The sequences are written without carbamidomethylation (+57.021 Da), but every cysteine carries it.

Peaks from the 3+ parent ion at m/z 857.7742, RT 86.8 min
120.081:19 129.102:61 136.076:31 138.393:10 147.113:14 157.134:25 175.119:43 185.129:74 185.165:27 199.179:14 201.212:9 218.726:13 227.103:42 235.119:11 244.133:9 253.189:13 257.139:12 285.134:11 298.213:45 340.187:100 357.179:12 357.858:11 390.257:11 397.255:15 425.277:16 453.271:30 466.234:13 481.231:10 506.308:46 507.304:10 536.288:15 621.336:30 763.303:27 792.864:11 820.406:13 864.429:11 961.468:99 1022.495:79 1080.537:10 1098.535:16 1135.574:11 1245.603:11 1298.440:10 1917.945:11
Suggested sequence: IAIIENHPVTTHFHPQDDFALR (confidence 0.90)
Modifications: none; Share of listed intensity explained: 43%; Bonds covered: 10 of 21; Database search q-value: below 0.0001; From protein: Monooxygenase (visC, B4F0P0); Protein's organism: Proteus mirabilis; Precursor neutral mass: 2570.301 Da; Order not fixed by the main ion series: I1-A2, I4-N6, H7-H12, Q16-D17, F19-L21
Peak identities: 120.08 (imm F), 157.13 (a2), 175.12 (y1), 185.13 (b2), 235.12 (int HP), 257.14 (int HF-CO), 285.13 (int HF), 298.21 (b3), 357.18 (int IEN), 506.31 (y4), 621.34 (y5), 864.43 (y7), 961.47 (y8), 1098.54 (y9), 1245.60 (y10), 1917.95 (y16)

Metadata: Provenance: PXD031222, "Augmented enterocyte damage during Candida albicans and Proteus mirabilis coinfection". The study's record names Candida albicans and Proteus mirabilis HI4320. Conditions of this sample: strain: HI4320; medium: KBM cell culture medium; treatment: none (unconditioned medium); time: 5 h. Cleaved with trypsin. Measured on Q Exactive HF.